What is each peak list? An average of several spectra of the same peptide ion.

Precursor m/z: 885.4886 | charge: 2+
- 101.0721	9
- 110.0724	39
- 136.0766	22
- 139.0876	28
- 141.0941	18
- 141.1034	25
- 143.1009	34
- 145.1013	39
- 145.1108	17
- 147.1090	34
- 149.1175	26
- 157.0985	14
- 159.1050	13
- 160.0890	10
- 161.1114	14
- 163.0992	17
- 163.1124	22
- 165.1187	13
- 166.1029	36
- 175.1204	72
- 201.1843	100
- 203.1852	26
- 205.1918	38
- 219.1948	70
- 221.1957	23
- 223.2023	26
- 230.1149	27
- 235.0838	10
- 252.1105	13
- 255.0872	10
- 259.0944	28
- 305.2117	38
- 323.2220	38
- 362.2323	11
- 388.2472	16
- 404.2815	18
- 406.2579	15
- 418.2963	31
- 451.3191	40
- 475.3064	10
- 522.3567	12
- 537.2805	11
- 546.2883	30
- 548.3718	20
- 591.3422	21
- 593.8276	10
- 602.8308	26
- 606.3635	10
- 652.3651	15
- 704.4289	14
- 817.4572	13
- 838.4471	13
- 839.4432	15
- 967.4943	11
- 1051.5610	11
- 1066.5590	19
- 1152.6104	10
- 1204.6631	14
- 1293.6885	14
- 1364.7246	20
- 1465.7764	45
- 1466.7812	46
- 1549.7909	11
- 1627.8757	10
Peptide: [+304.2054]-TANIVENYATLTR
Estimated probability: 90%
Theoretical neutral mass: 1768.9626 Da
Taxon: Escherichia coli
Residues whose order the peaks leave open: N7-T12
Assignments:
| m/z | ion |
|---|---|
| 175.1204 | y_1 |
| 305.2117 | tag ion |
| 136.0766 | immonium Y |
| 591.3422 | b_3 |
| 1364.7246 | y_12 |
| 1066.5590 | y_9 |
| 704.4289 | b_4 |
| 1293.6885 | y_11 |
| 838.4471 | y_7 |
| 967.4943 | y_8 |

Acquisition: Biological source: Escherichia coli. MS/MS fragmentation: HCD.